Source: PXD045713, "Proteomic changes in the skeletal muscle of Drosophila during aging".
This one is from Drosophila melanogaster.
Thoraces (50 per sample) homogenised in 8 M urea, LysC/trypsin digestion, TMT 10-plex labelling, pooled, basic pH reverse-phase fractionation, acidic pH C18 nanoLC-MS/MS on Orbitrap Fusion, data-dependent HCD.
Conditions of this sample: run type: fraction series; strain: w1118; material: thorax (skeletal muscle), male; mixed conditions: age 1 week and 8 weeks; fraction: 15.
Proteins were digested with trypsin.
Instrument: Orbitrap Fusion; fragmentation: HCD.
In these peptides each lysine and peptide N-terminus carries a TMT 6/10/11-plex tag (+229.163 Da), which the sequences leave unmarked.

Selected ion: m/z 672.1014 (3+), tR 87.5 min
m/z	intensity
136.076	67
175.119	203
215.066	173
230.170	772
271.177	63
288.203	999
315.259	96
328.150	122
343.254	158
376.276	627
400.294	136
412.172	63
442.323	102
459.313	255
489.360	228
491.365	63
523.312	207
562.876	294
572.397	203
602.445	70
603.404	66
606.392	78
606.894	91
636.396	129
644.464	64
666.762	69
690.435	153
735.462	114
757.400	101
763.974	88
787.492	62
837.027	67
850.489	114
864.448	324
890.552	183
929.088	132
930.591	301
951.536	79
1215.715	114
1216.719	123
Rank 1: IVKPIDSLSNLK
How sure: very high
Calculated mass: 2013.2806 Da
Precursor error: +0.9 ppm
Explained intensity: 44%
Protein: Ankyrin 2, isoform U (Ank2, M9MRX4)
Protein positions: 5512-5523
Residues whose order the peaks leave open: P4-D6
Peak identities: 230.17 (tag ion), 376.28 (y1), 562.88 (b6^2), 489.36 (y2), 890.55 (y6), 343.25 (b1), 690.44 (y4), 400.29 (b3^2), 1216.72 (y9 iso1), 1215.72 (y9), 442.32 (b2), 315.26 (a1), 606.89 (b7^2 iso1), 606.39 (b7^2), 603.40 (y3)